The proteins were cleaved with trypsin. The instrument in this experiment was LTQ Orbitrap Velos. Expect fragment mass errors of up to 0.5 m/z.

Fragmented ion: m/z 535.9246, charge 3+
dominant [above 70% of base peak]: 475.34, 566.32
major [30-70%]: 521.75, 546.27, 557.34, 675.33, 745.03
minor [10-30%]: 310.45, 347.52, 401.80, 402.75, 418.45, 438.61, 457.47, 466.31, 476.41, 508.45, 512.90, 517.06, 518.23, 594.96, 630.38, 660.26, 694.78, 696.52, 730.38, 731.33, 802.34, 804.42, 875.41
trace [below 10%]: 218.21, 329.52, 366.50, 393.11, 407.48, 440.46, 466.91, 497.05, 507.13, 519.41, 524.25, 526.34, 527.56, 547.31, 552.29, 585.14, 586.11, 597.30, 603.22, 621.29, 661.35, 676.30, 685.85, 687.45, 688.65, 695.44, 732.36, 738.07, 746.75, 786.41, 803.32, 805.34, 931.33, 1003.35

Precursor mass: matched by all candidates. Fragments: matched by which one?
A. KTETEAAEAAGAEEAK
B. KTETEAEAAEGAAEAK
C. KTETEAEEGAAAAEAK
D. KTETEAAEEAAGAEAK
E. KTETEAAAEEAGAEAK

E, i.e. KTETEAAAEEAGAEAK. In terms of matched b and y ions, the counts are 17 for A, 14 for B, 9 for C, 17 for D and 23 for E.

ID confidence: 0.99
Peak assignments: 218.21 y2; 401.80 b8++; 402.75 y8++; 438.61 y9++; 466.31 b9++; 475.34 y5; 476.41 y5 M+1; 521.75 b10-H2O++; 546.27 y6; 547.31 y6 M+1; 557.34 b11-H2O++; 566.32 b11++; 594.96 b12++; 621.29 b13-H2O++; 630.38 b13++; 660.26 b6; 661.35 b6 M+1; 675.33 y7; 676.30 y7 M+1; 685.85 b14-H2O++; 694.78 b14++; 730.38 b15++ or y15-H2O++; 731.33 b7; 732.36 b7 M+1; 802.34 b8; 803.32 b8 M+1; 804.42 y8; 805.34 y8 M+1; 875.41 y9; 931.33 b9